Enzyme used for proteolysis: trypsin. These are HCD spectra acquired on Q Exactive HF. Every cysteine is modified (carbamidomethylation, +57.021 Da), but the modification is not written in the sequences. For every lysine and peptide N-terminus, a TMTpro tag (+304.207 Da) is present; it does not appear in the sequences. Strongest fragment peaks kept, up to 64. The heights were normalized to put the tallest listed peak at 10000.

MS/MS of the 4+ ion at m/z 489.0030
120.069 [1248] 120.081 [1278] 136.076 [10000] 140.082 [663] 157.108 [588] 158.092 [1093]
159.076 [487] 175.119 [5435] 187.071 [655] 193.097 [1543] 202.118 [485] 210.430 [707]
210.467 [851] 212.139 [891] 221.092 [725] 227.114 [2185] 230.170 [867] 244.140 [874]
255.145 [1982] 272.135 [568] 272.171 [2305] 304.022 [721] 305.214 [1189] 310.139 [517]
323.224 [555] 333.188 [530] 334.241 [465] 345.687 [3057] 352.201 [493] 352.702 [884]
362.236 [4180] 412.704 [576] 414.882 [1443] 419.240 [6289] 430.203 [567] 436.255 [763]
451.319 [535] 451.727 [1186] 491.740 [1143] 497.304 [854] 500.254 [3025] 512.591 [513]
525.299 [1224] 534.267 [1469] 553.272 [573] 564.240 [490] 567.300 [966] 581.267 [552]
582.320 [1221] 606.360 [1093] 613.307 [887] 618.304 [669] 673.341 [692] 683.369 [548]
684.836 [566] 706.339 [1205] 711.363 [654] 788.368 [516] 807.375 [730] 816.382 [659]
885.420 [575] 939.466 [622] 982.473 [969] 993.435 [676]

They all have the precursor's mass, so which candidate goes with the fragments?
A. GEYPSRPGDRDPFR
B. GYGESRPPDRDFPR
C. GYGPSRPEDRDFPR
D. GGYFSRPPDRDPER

Candidate B. b and y ion matches: 5 for A, 12 for B, 8 for C and 3 for D.

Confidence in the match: almost certain, 99%
Assigned peaks: 136.08 is imm Y; 419.24 is y3; 175.12 is y1; 362.24 is b1; 345.69 is y5++; 500.25 is y8++; 272.17 is y2; 255.15 is y2-NH3; 193.10 is YG-CO internal; 534.27 is y4; 414.88 is y10+++; 120.08 is imm F; 525.30 is b2; 582.32 is b3; 706.34 is y12-NH3++; 305.21 is cleaved tag; 451.73 is y7++; 491.74 is y8-NH3++; 158.09 is y1-NH3; 982.47 is y8-NH3; 613.31 is y10-NH3++; 244.14 is SR internal; 497.30 is a2; 221.09 is YG internal; 673.34 is y5-NH3; 187.07 is GE internal; 711.36 is b4; 157.11 is y1-H2O; 885.42 is y7-NH3; 272.14 is DR internal; 430.20 is GESR internal; 581.27 is PPDRD internal; 683.37 is a4; 310.14 is PPD internal; 788.37 is y6-NH3; 159.08 is GE-CO internal; 334.24 is a1